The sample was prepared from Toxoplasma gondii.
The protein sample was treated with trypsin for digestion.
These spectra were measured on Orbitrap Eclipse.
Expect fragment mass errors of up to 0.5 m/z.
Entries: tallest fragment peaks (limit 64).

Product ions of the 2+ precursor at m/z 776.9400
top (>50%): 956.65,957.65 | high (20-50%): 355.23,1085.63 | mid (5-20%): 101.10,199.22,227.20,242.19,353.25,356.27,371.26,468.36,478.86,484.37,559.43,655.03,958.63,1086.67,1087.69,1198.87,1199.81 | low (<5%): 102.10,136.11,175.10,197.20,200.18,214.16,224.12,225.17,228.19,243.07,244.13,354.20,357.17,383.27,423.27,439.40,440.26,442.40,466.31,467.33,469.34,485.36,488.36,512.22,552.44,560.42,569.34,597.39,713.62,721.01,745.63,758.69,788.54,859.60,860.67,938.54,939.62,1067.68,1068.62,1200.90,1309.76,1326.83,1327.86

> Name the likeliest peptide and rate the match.
LLQLEPANDASLLR 99%

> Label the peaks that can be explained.
175.10: y1
199.22: a2
227.20: b2
355.23: b3
468.36: b4
478.86: y9++
488.36: y4
559.43: y5
560.42: y5 isotope
569.34: a5
597.39: b5
655.03: y12-H2O++
788.54: y7
859.60: y8
860.67: y8 isotope
938.54: y9-H2O
939.62: y9-NH3
956.65: y9
957.65: y9 isotope
1067.68: y10-H2O
1068.62: y10-NH3
1085.63: y10
1086.67: y10 isotope
1198.87: y11
1199.81: y11 isotope
1309.76: y12-NH3
1326.83: y12
1327.86: y12 isotope

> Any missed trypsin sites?
None were missed.

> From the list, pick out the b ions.
b2, b3, b4 and b5.